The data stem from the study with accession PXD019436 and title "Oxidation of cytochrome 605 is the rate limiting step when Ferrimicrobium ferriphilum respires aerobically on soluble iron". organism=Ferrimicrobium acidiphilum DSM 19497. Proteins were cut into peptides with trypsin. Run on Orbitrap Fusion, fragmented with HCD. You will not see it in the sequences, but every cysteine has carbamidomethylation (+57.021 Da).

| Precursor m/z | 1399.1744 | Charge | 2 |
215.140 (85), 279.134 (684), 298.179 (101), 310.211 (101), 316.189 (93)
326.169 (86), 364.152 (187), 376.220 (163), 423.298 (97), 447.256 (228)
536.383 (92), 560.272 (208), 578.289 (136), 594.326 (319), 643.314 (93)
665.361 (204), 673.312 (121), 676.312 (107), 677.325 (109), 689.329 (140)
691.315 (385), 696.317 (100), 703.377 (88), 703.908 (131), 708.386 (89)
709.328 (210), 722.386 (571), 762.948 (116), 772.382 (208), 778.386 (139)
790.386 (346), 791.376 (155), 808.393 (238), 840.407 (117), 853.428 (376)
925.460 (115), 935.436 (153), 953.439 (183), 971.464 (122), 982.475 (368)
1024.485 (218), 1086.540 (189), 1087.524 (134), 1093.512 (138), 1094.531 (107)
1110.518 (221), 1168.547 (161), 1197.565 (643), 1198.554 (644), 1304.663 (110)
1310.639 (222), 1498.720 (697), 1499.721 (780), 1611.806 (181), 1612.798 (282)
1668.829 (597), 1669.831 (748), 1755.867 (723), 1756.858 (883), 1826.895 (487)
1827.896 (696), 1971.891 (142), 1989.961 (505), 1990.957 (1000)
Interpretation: TLTFN[+0.9840]MVYASGLTSLSQEMGAFASAAK
Reliability: near certain, 98%
Modifications: deamidation on N5
Mass error: -0.3 ppm
Backbone bonds with an ion: 20 of 26
Protein match: Bacterial extracellular solute-binding protein (FEAC_09250, A0A0D8FVB3)
Precursor neutral mass: 2796.334 Da
Labelled peaks:
215.140 (85) = b2+, 279.134 (684) = n/a, 298.179 (101) = b3-H2O+, 310.211 (101) = n/a, 316.189 (93) = b3+
326.169 (86) = n/a, 364.152 (187) = int. TFN[+0.9840], 376.220 (163) = y4+, 423.298 (97) = n/a, 447.256 (228) = y5+
536.383 (92) = n/a, 560.272 (208) = b5-H2O+, 578.289 (136) = b5+, 594.326 (319) = y6+, 643.314 (93) = n/a
665.361 (204) = y7+, 673.312 (121) = n/a, 676.312 (107) = n/a, 677.325 (109) = n/a, 689.329 (140) = n/a
691.315 (385) = b6-H2O+, 696.317 (100) = n/a, 703.377 (88) = n/a, 703.908 (131) = n/a, 708.386 (89) = n/a
709.328 (210) = b6+, 722.386 (571) = y8+, 762.948 (116) = n/a, 772.382 (208) = n/a, 778.386 (139) = n/a
790.386 (346) = b7-H2O+, 791.376 (155) = b7-NH3+, 808.393 (238) = b7+, 840.407 (117) = n/a, 853.428 (376) = y9+
925.460 (115) = n/a, 935.436 (153) = n/a, 953.439 (183) = b8-H2O+, 971.464 (122) = b8+, 982.475 (368) = y10+
1024.485 (218) = b9-H2O+, 1086.540 (189) = n/a, 1087.524 (134) = n/a, 1093.512 (138) = y11-NH3+, 1094.531 (107) = n/a
1110.518 (221) = y11+, 1168.547 (161) = b11-H2O+, 1197.565 (643) = y12+, 1198.554 (644) = n/a, 1304.663 (110) = n/a
1310.639 (222) = y13+, 1498.720 (697) = y15+, 1499.721 (780) = y15+ M+1, 1611.806 (181) = y16+, 1612.798 (282) = y16+ M+1
1668.829 (597) = y17+, 1669.831 (748) = b16-H2O+, 1755.867 (723) = y18+, 1756.858 (883) = y18+ M+1, 1826.895 (487) = y19+
1827.896 (696) = y19+ M+1, 1971.891 (142) = n/a, 1989.961 (505) = y20+, 1990.957 (1000) = y20+ M+1